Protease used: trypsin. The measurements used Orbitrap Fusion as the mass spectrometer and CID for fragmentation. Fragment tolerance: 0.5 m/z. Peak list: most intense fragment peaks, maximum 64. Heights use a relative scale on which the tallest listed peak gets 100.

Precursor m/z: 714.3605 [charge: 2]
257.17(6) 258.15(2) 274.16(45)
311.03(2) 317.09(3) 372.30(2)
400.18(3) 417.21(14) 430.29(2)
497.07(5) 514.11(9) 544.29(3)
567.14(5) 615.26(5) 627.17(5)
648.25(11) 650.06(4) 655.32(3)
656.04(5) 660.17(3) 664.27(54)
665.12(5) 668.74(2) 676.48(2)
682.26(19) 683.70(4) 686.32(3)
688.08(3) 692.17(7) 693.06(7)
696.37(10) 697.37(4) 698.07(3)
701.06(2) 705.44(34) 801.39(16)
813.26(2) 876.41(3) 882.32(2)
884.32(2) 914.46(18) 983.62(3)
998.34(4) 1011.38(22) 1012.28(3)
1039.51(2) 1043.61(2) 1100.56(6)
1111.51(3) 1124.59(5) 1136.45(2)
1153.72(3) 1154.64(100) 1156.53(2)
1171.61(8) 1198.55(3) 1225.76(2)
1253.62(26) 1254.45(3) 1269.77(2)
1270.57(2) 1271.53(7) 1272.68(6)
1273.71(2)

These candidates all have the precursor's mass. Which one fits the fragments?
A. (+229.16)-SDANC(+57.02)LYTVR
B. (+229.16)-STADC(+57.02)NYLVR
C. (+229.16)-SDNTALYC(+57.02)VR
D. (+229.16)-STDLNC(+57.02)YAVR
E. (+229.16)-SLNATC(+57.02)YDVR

E = (+229.16)-SLNATC(+57.02)YDVR. For the b and y ions, the match counts are 5 for A, 6 for B, 6 for C, 6 for D and 13 for E.

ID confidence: very high
Assignments:
257.17,y2-NH3
274.16,y2
317.09,b1
430.29,b2
544.29,b3
615.26,b4
705.44,precursor-H2O²⁺
813.26,y6
876.41,b6
884.32,y7
998.34,y8
1011.38,a7
1039.51,b7
1111.51,y9
1136.45,b8-H2O
1154.64,b8
1253.62,b9
1254.45,b9 iso1